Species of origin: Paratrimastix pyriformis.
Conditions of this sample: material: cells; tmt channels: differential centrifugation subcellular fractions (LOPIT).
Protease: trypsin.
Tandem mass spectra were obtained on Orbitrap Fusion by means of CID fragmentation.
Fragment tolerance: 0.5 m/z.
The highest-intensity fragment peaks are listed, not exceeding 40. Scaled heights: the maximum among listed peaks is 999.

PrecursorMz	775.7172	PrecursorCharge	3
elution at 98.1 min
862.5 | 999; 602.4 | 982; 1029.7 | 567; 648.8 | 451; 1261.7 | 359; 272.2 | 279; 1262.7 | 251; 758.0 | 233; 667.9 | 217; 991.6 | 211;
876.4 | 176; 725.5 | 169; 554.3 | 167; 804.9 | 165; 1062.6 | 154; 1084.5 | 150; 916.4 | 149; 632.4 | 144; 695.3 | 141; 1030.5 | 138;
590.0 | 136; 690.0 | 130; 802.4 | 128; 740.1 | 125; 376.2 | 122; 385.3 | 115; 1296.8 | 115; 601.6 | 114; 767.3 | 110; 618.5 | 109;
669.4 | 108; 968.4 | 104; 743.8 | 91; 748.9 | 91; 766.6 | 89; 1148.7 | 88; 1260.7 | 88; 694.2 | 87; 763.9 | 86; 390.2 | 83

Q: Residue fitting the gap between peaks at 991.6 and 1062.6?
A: For a gap of 71.0, the match is alanine (A), with residue mass 71.0.

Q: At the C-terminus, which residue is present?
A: It is lysine (K).

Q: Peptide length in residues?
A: Residues: 15.

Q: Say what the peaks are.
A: 376.2 (y1 +K[TMT6plex]); 602.4 (y3 +PE); 991.6 (y6 +C[Carbamidomethyl]ND); 1062.6 (y7 +A); 1296.8 (y9 +PH); 648.8 (y9 2+); 968.4 (y14 2+); 390.2 (b1 +[TMT6plex]-C[Carbamidomethyl]); 916.4 (b5); 1029.7 (b6 +L); 632.4 (b8 2+ +PH); 667.9 (b9 2+ +A); 804.9 (b11 2+ +C[Carbamidomethyl]N); 862.5 (b12 2+ +D); 1030.5 (b6 M+1)

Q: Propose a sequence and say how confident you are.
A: [TMT6plex]-C[Carbamidomethyl]PWWGLPHAC[Carbamidomethyl]NDPEK[TMT6plex], probability 0.99

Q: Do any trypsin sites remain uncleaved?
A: Missed cleavages: none.

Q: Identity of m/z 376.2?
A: Ion y1 is the peak at m/z 376.2: the last residue (K), charge 1+.

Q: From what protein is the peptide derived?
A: Uncharacterized protein (PAPYR_6917, A0ABQ8UI28), residues 250 to 264.